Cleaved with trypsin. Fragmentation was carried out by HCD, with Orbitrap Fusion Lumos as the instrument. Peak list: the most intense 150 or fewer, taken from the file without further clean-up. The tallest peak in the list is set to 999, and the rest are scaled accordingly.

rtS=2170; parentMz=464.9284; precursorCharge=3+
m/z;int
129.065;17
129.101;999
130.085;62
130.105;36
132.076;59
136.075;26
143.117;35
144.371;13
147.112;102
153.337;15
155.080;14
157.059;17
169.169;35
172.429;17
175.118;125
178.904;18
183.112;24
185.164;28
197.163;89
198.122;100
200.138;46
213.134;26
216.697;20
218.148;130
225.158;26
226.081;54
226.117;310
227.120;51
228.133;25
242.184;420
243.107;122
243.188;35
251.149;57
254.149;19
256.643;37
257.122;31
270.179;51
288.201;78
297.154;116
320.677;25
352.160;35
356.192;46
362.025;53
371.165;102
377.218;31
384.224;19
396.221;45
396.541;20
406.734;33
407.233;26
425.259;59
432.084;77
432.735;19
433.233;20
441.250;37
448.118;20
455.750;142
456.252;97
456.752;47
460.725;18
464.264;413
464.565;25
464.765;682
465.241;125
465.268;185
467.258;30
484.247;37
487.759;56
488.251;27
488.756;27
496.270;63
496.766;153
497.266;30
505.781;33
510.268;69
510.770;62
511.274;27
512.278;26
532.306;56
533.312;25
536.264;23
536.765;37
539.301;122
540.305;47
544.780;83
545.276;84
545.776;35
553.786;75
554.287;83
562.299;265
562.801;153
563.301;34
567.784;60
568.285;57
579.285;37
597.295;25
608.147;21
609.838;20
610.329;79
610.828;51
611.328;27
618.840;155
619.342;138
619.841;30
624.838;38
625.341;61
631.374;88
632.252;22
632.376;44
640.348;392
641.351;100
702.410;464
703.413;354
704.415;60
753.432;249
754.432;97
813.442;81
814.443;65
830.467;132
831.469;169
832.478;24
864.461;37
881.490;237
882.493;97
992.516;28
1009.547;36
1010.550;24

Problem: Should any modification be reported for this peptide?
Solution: Yep: carbamidomethylation on the N-terminus.

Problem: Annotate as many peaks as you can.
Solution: y1 +R 175.118, y2 +I 288.201, y3 +H 425.259, y3++ 213.134, y4 +N 539.301, y5++ +T 320.677, y6++ +L 377.218, y7 +Q 881.490, y7++ 441.250, y8 +Q 1009.547, y9++ +N 562.299, y10++ +L 618.840, b2 +(+57.02)-VL 270.179, b3 +N 384.224, b5 +QQ 640.348, b6 +L 753.432, b10++ 609.838, y7-NH3 864.461, y7-NH3++ 432.735, y8-NH3 992.516, y8-H2O++ 496.270, y8-NH3++ 496.766, y9-NH3++ 553.786, y10-NH3++ 610.329, b9-NH3++ 544.780, a1 129.101, a2 242.184, internal LN-CO 200.138, internal LN 228.133, internal NQ 243.107, internal HI 251.149, internal QQ 257.122, internal LNQ 356.192, internal NQQ 371.165, internal LNQQ 484.247, a1 13C 130.105, a2 13C 243.188, y7-NH3++ 13C 433.233, y8-NH3++ 13C 497.266, y4 13C 540.305, y9-NH3++ 13C 554.287, y9++ 13C 562.801, y9++ 13C2 563.301, y10-NH3++ 13C 610.828, y10-NH3++ 13C2 611.328, y10++ 13C 619.342, y10++ 13C2 619.841, b5 13C 641.351, b6 13C 754.432, y7 13C 882.493, y8 13C 1010.550

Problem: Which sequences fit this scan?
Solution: (+57.02)-VLNQQLTNHIR
Conf.: 85%

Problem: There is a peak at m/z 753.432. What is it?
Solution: m/z 753.432 represents b6, namely the first 6 residues (VLNQQL), charge 1+.